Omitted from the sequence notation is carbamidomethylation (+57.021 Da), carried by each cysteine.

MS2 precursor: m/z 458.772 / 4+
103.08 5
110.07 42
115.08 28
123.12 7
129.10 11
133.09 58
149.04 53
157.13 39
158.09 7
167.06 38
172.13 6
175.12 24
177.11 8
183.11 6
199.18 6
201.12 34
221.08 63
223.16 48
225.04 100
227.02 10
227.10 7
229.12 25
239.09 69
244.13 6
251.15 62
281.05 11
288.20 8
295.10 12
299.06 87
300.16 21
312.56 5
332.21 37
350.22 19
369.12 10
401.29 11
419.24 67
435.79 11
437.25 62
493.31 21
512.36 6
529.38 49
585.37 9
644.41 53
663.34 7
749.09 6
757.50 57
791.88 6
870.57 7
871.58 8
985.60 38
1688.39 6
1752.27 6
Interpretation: HLVSPEALDLLDKLLR (confidence 99%)
Modifications: none
Elemental formula: C83H142N22O24
Theoretical neutral mass: 1831.0567 Da
Bond coverage: 12 of 15
Protein match: Casein kinase II subunit alpha' (CSNK2A2, P19784)
Neutral mass: 1831.059 Da
Stretches of unproven order: H1-L2, P5-E6, A7-L8
Identified fragments: 110.07 = H immonium, 158.09 = y1-NH3, 175.12 = y1, 201.12 = internal-LD-CO, 223.16 = a2, 227.10 = internal-PE, 229.12 = internal-LD, 244.13 = internal-DK, 251.15 = b2, 288.20 = y2, 300.16 = internal-ALD, 332.21 = b3-H2O, 350.22 = b3, 401.29 = y3, 419.24 = b4-H2O, 435.79 = y7^2, 437.25 = b4, 493.31 = y8^2, 512.36 = y4-NH3, 529.38 = y4, 585.37 = y10^2, 644.41 = y5, 663.34 = b6, 757.50 = y6, 985.60 = y8

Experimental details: Organism of origin: Homo sapiens. Sample details: material: fibroblast cells; treatment: interleukin 1-beta; extract: nuclear protein fraction; method: data-dependent LC-MS/MS, Q Exactive, label-free. Protease used: trypsin. Spectra were acquired by HCD fragmentation.